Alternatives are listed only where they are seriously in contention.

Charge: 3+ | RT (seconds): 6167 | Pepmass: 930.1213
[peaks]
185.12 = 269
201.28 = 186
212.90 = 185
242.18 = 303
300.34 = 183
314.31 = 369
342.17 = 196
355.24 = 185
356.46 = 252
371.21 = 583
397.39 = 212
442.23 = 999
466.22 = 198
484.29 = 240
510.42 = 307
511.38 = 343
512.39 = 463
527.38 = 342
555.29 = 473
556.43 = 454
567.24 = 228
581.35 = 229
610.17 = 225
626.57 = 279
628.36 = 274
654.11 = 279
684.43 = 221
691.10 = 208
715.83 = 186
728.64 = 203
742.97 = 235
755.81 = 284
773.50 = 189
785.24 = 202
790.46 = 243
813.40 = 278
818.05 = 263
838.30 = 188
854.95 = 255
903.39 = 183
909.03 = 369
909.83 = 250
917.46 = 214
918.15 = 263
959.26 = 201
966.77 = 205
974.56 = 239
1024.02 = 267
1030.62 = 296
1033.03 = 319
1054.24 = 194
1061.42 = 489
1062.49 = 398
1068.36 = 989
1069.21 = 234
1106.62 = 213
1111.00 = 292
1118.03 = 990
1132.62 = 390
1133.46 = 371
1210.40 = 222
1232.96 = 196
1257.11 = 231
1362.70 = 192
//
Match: AGLEALVAETGADEVMVASAIYDHEAR
Match probability: 99%
Molecular formula: C119H190N32O43S; Calculated mass: 2787.3385 Da; Precursor error: +1.3 ppm; Intensity explained: 35%; Bonds covered: 14 of 26; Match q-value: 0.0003; Protein: Luciferase-like monooxygenase (TK0001_1874, A0A2N9AM87); Location: 241-267; Taxon: Methylorubrum extorquens; Order taken from the database: A1-L3, A8-T10, G11-V15, M16-V17, H24-R27
Matched peaks:
mz,ion
512.39,y4
314.31,y5++
790.46,y6
903.39,y7
974.56,y8
1061.42,y9
1132.62,y10
1362.70,y12
917.46,y17++
1068.36,y20++
242.18,b3
371.21,b4
442.23,b5
555.29,b6
610.17,y5-NH3
1062.49,y9 13C

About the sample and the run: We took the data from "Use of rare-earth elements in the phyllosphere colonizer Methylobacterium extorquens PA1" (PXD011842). Source species: Methylorubrum extorquens PA1. Recorded for this sample: strain: PA1; material: bacterial cells. Proteins were subjected to digestion with trypsin. The instrument was Orbitrap Fusion, and the fragmentation method was HCD. Fragment m/z values are accurate only to about 0.5.